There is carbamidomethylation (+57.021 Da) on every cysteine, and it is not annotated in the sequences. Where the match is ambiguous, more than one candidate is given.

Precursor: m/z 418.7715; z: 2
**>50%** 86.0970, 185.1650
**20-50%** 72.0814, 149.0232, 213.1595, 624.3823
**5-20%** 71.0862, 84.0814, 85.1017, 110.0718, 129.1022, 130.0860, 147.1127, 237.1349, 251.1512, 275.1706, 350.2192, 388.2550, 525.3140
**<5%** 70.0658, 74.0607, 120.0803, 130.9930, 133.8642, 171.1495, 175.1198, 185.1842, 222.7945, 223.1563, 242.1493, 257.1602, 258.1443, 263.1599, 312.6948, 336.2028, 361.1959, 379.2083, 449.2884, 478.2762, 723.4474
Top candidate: LVVHLQK (0.99)
PTMs: none | Molecular formula: C39H69N11O9 | Theoretical neutral mass: 835.5280 Da | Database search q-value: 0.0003 | Protein match: DUF6699 domain-containing protein (BJF96_g31, A0A2J8EHD7) | Residues: 144-150 | Protein's organism: Verticillium dahliae
Labelled peaks: {"147.1127": "y1", "275.1706": "y2", "388.2550": "y3", "525.3140": "y4", "263.1599": "y4 2+", "624.3823": "y5", "312.6948": "y5 2+", "723.4474": "y6", "213.1595": "b2", "449.2884": "b4", "129.1022": "y1-H2O", "130.0860": "y1-NH3", "257.1602": "y2-H2O", "258.1443": "y2-NH3", "185.1650": "a2", "223.1563": "int HL-CO", "237.1349": "int VH", "242.1493": "int LQ", "251.1512": "int HL", "336.2028": "int VVH", "350.2192": "int VHL", "379.2083": "int HLQ", "478.2762": "int VHLQ", "72.0814": "Imm-V", "84.0814": "Imm-K-NH3", "86.0970": "Imm-L/I", "110.0718": "Imm-H"}

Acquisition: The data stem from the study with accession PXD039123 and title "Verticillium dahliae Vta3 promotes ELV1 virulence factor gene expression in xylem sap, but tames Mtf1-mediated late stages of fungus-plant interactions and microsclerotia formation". Sample organism: Verticillium dahliae JR2. Conditions of this sample: strain: JR2; material: mycelium; medium: potato dextrose medium; time: 5 days growth; extract: GFP-Trap pull-down eluate. Digestion was done with trypsin. Source instrument: Q Exactive HF. Charge deconvolution was applied to those fragments whose charge was readable.